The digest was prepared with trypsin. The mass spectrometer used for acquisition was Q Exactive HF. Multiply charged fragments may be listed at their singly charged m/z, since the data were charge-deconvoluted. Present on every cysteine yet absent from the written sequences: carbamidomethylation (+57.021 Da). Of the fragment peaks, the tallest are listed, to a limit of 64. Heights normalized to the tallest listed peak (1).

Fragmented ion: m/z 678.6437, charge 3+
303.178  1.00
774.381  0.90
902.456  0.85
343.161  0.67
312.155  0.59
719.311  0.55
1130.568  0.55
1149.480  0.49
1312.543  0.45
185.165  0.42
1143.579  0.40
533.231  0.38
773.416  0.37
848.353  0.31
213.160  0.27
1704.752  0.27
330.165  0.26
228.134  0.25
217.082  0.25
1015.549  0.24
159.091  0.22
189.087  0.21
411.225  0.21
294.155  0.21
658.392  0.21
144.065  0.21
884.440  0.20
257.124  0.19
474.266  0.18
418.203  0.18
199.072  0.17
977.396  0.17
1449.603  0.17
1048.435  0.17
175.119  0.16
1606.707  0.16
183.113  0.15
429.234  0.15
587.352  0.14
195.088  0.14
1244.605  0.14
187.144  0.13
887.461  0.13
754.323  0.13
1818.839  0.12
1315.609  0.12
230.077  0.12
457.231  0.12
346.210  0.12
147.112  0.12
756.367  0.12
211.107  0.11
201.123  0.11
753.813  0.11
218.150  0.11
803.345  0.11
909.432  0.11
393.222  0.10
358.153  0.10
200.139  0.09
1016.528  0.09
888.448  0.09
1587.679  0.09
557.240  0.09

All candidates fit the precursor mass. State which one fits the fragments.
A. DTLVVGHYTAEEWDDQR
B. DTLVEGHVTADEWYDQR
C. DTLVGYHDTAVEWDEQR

(A)

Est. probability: 0.99
Assigned peaks: imm(W) = 159.091, y1 = 175.119, int(LV-CO) = 185.165, a2 = 189.087, int(GH) = 195.088, b2-H2O = 199.072, int(LV) = 213.160, b2 = 217.082, int(VGH) = 294.155, y2 = 303.178, b3-H2O = 312.155, b3 = 330.165, int(GHY) = 358.153, int(VVGH) = 393.222, b4-H2O = 411.225, y3 = 418.203, b4 = 429.234, y4 = 533.231, y5 = 719.311, y12^2 = 753.813, y13^2 = 803.345, y6 = 848.353, y15^2 = 909.432, y7 = 977.396, y8 = 1048.435, y9 = 1149.480, y10 = 1312.543, b12 = 1315.609, y11 = 1449.603, y13-H2O = 1587.679, y14 = 1704.752